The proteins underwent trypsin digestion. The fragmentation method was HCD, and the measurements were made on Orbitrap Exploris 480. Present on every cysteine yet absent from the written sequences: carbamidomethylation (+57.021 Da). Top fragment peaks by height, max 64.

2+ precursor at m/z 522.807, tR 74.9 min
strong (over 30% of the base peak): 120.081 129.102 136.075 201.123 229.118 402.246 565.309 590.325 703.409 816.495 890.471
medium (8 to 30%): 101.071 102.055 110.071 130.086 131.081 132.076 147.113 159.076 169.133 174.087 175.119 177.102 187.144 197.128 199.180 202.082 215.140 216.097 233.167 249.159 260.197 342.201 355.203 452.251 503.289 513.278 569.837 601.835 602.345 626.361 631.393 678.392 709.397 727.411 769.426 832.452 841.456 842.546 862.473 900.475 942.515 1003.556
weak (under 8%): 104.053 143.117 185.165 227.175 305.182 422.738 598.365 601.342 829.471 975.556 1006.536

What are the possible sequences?
DLLLSNTIR (prob. 98%)

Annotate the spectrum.
ion	m/z
y1	175.119
a2	201.123
b2	229.118
b3	342.201
y4	503.289
y5	590.325
y6	703.409
y7	816.495
Apparently also in the isolation window: RGEVALTYIYGIGR/3 at m/z 523.29, with y4 402.246, b5 513.278, y5 565.309, b6 626.361, y6 678.392, b7 727.411, y7 841.456, b8 890.471, b9 1003.556